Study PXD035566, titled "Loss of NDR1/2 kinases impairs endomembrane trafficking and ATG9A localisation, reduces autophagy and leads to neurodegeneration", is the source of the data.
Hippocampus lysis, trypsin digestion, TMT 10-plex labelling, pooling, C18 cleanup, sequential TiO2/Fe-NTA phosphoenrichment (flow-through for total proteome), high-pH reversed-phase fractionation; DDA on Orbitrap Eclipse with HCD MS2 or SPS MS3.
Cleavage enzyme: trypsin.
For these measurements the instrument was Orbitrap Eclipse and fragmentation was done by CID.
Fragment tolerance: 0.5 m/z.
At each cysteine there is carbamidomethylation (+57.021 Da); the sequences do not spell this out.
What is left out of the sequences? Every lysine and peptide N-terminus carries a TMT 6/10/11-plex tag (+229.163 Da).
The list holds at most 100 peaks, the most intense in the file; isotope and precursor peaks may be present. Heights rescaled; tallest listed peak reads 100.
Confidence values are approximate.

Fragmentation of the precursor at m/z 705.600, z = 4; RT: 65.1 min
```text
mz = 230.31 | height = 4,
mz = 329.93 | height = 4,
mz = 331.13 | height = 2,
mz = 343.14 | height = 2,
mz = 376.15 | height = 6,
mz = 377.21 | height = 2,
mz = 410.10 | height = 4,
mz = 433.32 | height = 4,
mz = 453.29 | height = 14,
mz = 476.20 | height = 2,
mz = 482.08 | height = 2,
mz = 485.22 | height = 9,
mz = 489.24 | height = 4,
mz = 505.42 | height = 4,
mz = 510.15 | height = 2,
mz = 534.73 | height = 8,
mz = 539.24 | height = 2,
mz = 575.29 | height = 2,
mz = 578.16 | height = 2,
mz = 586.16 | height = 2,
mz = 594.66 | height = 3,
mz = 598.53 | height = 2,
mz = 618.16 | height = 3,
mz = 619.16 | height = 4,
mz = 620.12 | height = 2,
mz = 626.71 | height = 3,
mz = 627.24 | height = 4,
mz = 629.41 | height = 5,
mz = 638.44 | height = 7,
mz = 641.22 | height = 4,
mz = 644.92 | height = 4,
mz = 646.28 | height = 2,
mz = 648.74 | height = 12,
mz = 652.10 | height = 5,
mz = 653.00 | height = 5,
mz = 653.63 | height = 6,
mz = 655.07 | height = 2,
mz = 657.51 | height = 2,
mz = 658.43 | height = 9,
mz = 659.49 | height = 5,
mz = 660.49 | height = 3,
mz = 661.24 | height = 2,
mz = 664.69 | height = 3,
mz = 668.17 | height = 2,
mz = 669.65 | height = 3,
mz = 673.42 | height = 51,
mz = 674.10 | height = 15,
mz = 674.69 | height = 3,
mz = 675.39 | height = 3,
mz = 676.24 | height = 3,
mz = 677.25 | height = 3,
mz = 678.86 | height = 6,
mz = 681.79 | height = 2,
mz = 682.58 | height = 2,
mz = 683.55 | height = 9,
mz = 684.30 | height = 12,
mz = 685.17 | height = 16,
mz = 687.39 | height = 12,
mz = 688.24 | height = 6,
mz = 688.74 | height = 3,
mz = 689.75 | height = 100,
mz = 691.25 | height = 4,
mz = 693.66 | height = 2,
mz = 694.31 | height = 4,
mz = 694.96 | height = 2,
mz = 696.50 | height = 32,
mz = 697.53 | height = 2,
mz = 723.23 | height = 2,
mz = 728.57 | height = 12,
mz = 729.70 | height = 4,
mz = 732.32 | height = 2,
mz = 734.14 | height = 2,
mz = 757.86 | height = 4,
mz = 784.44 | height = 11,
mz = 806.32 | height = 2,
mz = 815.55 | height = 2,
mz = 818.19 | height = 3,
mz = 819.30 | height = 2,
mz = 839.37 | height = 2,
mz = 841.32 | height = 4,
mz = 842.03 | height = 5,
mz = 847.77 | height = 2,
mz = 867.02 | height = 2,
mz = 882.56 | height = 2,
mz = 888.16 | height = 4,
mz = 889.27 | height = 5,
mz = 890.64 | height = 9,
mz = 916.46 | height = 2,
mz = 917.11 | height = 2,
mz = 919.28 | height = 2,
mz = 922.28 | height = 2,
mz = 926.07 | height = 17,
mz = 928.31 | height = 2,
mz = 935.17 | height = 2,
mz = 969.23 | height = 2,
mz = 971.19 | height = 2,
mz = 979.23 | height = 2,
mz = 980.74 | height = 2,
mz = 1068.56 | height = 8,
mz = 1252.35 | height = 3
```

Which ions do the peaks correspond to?
mz,ion
376.15,y1
505.42,y2
732.32,y4
784.44,y10^2
842.03,y11^2
890.64,y12^2
926.07,y13^2
485.22,b6^2
696.50,b15^3
728.57,b16-18^3
377.21,y1 M+1

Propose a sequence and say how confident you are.
RYTM[+15.9949]GDAPDFDRSQW[+15.9949]LNEK
P(correct): 85%
Lower-ranked matches: anything else [15%]